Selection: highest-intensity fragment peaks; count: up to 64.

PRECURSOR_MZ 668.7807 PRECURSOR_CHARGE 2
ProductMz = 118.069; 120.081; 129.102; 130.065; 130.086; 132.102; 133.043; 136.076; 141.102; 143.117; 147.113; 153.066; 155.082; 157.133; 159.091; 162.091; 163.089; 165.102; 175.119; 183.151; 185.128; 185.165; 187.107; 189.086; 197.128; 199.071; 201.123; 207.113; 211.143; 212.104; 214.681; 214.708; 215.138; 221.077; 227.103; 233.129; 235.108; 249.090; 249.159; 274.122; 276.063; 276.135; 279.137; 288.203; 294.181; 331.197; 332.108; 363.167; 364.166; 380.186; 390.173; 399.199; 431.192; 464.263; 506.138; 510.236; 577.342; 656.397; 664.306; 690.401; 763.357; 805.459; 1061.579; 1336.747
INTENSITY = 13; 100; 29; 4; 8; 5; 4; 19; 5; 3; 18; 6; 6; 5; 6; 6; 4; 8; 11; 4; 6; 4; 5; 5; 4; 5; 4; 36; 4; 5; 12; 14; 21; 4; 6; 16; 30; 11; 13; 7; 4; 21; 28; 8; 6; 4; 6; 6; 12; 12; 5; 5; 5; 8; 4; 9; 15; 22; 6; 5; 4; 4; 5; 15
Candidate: FSFQTADC(cam)TM(ox)L [0.99]
PTMs: carbamidomethylation on C8 and oxidation on M10
Chemical formula: C57H85N13O20S2
Share of listed intensity explained: 39%
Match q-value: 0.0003
From protein: Peptidase A1 domain-containing protein (LOC100846762, I1IH33)
Observed mass: 1335.547 Da
Stretches of unproven order: F1-S2, F3-Q4, T5-C8
Peak assignments:
120.081: immonium F
207.113: a2
235.108: b2
279.137: y2
215.138: y2-CH4SO
364.166: b3-H2O
380.186: y3
510.236: b4
664.306: b6-H2O
363.167: int SFQ
132.102: y1
133.043: immonium C(cam)

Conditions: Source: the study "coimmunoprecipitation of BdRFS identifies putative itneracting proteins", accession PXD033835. The sample analysed here came from Brachypodium distachyon. Proteins were subjected to digestion with trypsin. Which instrument? Q Exactive HF. Fragments with a clear isotope pattern were recalculated as singly charged ions.